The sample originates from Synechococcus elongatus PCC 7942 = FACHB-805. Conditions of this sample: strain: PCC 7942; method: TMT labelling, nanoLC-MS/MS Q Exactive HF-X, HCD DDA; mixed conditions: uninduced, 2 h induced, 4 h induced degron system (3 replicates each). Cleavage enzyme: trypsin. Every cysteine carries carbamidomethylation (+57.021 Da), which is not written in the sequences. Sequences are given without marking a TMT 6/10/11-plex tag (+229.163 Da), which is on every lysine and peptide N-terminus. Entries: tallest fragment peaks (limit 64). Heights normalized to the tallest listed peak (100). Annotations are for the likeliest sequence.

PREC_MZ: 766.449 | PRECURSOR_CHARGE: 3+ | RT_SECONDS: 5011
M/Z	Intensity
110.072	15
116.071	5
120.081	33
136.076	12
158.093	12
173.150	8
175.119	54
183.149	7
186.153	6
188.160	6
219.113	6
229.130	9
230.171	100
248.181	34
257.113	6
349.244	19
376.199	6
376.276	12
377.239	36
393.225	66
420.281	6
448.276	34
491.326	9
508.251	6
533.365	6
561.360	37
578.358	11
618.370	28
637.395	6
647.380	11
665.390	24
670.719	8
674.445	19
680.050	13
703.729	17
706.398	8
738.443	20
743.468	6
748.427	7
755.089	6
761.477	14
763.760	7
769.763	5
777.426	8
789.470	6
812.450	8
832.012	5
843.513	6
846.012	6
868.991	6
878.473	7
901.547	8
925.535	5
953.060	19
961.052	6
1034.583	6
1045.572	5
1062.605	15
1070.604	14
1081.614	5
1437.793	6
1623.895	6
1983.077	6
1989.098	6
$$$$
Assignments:
m/z 175.119: y_1
m/z 393.225: y_3
m/z 508.251: y_4
m/z 777.426: y_7
m/z 878.473: y_8
m/z 618.370: y_9++
m/z 1437.793: y_11
m/z 1623.895: y_13
m/z 812.450: y_13++
m/z 868.991: y_14++
m/z 925.535: y_15++
m/z 961.052: y_16++
m/z 377.239: b_1
m/z 448.276: b_2
m/z 561.360: b_3
m/z 674.445: b_4
m/z 761.477: b_5
m/z 1062.605: b_8
m/z 789.470: b_11++
m/z 846.012: b_12++
m/z 953.060: b_14++
m/z 158.093: y_1-NH3
m/z 229.130: y_2-NH3
m/z 376.199: y_3-NH3
m/z 743.468: b_5-H2O
m/z 349.244: a_1
m/z 420.281: a_2
m/z 533.365: a_3
m/z 219.113: int(FA)
m/z 120.081: imm(F)
m/z 230.171: cleaved tag
First choice: FALLSVSDKTGLVDFAR (99%)
Calculated mass: 2296.3197 Da; Intensity explained: 65%; Bond coverage: 14 of 16; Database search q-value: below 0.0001; Measured neutral mass: 2296.325 Da